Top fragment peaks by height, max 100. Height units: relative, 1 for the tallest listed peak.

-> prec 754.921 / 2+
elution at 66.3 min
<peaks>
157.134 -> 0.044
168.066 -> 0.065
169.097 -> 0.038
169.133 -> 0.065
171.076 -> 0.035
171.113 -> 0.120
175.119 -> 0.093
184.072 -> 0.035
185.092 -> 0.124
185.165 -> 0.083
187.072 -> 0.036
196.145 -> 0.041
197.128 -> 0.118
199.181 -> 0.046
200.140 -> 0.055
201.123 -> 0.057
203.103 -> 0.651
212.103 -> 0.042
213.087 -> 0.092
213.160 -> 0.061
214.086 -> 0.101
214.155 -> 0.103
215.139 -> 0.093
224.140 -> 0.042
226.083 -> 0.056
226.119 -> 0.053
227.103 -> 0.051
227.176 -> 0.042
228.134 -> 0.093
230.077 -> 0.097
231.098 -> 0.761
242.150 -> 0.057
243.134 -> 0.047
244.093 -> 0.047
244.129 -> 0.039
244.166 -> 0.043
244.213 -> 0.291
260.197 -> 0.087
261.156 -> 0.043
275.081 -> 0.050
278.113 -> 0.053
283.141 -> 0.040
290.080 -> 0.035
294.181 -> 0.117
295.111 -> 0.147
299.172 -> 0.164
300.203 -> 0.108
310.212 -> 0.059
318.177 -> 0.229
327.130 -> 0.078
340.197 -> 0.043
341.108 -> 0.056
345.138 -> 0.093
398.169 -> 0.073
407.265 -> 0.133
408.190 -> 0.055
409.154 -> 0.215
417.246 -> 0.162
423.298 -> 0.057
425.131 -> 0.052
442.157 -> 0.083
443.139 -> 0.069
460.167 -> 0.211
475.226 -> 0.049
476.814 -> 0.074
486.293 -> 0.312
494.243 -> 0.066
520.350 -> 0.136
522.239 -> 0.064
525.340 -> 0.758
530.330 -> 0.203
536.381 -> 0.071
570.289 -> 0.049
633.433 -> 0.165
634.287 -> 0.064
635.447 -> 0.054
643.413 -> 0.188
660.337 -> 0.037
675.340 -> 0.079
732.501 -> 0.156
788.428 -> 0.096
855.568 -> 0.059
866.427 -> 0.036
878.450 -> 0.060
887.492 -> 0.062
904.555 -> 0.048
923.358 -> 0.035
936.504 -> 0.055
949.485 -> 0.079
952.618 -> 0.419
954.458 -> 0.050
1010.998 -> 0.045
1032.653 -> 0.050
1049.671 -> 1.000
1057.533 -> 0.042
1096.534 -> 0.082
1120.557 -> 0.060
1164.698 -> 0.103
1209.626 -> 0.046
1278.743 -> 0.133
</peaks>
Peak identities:
| m/z | ion |
|---|---|
| 261.156 | y2 |
| 318.177 | y3 |
| 417.246 | y4 |
| 530.330 | y5 |
| 643.413 | y6 |
| 855.568 | y8 |
| 952.618 | y9 |
| 476.814 | y9²⁺ |
| 1049.671 | y10 |
| 525.340 | y10²⁺ |
| 1164.698 | y11 |
| 1278.743 | y12 |
| 231.098 | b2 |
| 345.138 | b3 |
| 460.167 | b4 |
| 866.427 | b8 |
| 244.129 | y2-NH3 |
| 1032.653 | y10-NH3 |
| 213.087 | b2-H2O |
| 327.130 | b3-H2O |
| 442.157 | b4-H2O |
| 443.139 | b4-NH3 |
| 203.103 | a2 |
| 169.133 | int(PV-CO) |
| 185.165 | int(VI-CO) |
| 197.128 | int(PV) |
| 199.181 | int(II-CO) |
| 213.160 | int(VI) |
| 226.083 | int(EN-H2O) |
| 227.176 | int(II) |
| 230.077 | int(ND) |
| 244.093 | int(EN) |
| 294.181 | int(PPV) |
| 310.212 | int(PVI) |
| 407.265 | int(PPVI) |
| 423.298 | int(PVII) |
| 520.350 | int(PPVII) |
| 536.381 | int(PVIIL) |
| 633.433 | int(PPVIIL) |
| 635.447 | int(PVIILV) |
Call: TENDPPVIILVGNK, 99%
PTMs: none
Elemental formula: C67H113N17O22
Bonds covered: 10 of 13
From protein: Rab family GTPase (EHI_143650, A0A8U0WP91)
Residues: 111-124
Order not shown by the fragments: T1-E2, V7-I8, N13-K14
Likely co-fragmented peptide: AVQIC[Carbamidomethyl]SSYIPELK (2+, m/z 754.40): b2 171.113, y2 260.197, b3 299.172, y4 486.293, y8 936.504, y9 1096.534, y10 1209.626

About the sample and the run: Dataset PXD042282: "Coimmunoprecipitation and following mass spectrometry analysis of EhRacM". Species sampled: Entamoeba histolytica HM-1:IMSS. Sample conditions: strain: HM-1:IMSS; material: trophozoites; genotype: HA-EhRacM overexpression; treatment: DSP crosslinking; medium: BIS medium; extract: anti-HA co-immunoprecipitation eluate. The protease used was trypsin. Instrument: Orbitrap Fusion Lumos.